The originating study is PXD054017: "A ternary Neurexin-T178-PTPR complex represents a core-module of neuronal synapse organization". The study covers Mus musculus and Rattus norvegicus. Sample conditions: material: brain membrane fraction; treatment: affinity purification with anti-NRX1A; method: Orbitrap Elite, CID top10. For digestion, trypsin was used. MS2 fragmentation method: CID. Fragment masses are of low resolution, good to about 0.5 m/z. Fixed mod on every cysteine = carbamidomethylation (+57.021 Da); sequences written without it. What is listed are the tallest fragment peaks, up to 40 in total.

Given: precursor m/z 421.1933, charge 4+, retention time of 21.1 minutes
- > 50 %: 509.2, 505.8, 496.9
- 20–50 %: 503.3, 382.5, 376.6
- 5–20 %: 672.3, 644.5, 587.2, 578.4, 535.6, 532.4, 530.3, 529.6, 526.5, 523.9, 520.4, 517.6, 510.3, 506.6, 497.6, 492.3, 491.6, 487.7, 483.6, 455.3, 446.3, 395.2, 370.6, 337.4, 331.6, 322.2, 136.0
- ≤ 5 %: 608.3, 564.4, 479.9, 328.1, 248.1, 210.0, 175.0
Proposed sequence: SSASHTHSNTYNFTK
Match probability: 99%
Calculated mass: 1680.7492 Da
Precursor error: -3.0 ppm
Protein: Adenomatous polyposis coli protein (Apc, Q61315)
Residues: 923-937
Order taken from the database: A3-H7, S8-N9, T14-K15
Ions assigned: 505.8 b10++ | 509.2 y4+ | 496.9 b10-H2O++ | 503.3 y13+++ | 532.4 y14+++ | 395.2 y3+ | 136.0 imm Y | 510.3 y4+ M+1 | 578.4 b11-H2O++ | 644.5 b12++ | 492.3 y4-NH3+ | 455.3 b9++ | 487.7 y8++ | 587.2 b11++ | 672.3 y5+ | 175.0 b2+ | 248.1 y2+